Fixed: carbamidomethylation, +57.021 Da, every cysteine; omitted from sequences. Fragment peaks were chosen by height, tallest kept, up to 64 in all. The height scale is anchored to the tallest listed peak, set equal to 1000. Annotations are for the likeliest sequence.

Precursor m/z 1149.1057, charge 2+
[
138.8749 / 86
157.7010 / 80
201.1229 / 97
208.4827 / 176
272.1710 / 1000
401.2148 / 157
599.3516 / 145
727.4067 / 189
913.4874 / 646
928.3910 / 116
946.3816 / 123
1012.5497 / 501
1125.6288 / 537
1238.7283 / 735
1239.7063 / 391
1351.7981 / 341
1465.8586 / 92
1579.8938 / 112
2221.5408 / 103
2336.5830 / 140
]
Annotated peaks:
m/z 272.17: y(2)
m/z 1238.73: y(10)
m/z 913.49: y(7)
m/z 1125.63: y(9)
m/z 1012.55: y(8)
m/z 1351.80: y(11)
m/z 727.41: y(6)
m/z 401.21: y(3)
m/z 599.35: y(5)
m/z 946.38: b(9)
m/z 928.39: b(9)-H2O
m/z 1579.89: y(13)
m/z 201.12: a(2)
Call: DLGSDETDLILLVWQVVEPR
Confidence: 99%
Monoisotopic mass: 2296.1951 Da
Error: +0.8 ppm
Intensity explained: 81%
Species: Homo sapiens
Precursor neutral mass: 2296.197 Da

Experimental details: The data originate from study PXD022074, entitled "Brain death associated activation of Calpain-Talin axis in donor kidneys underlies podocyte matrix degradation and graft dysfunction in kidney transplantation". The biological material was derived from Homo sapiens. Conditions of this sample: run type: fraction series; material: kidney cortex biopsy, pooled; fraction: gel slice 09. Protein digestion was performed with trypsin. Spectra from Q Exactive HF.